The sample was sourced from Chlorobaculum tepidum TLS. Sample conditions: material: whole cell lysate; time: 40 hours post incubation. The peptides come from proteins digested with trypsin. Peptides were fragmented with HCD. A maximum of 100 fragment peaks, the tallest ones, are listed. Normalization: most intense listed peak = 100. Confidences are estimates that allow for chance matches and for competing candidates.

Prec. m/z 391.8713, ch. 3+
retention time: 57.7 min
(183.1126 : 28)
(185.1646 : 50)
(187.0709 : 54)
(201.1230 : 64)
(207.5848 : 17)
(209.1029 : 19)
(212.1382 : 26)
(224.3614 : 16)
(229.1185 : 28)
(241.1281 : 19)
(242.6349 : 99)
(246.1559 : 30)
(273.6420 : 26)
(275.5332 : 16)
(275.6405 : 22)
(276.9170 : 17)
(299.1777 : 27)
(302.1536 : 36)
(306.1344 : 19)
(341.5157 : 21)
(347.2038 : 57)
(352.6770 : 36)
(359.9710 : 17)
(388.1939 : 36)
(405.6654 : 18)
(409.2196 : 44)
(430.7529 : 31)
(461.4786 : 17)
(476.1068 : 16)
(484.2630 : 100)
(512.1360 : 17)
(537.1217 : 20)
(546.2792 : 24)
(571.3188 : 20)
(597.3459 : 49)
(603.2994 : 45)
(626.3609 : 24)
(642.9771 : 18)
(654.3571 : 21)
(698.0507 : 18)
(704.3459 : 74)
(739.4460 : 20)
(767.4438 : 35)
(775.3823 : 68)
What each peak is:
ion	m/z
b2	187.0709
y2	246.1559
y4++	273.6420
y5++	302.1536
y6++	352.6770
y7++	388.1939
y3	409.2196
y4	546.2792
y5	603.2994
y6	704.3459
y7	775.3823
Likeliest peptide: ADLVATGHYAR
Confidence in the match: very high, 99%
Competing matches: none
Mods: none
Molecular formula: C51H80N16O16
Monoisotopic mass: 1172.5938 Da
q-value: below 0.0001
Source protein: tRNA-specific 2-thiouridylase MnmA (mnmA, Q8KBD3)
Residues: 116-126
Taxon: Chlorobaculum tepidum
Order not fixed by the main ion series: A1-D2, L3-V4, A10-R11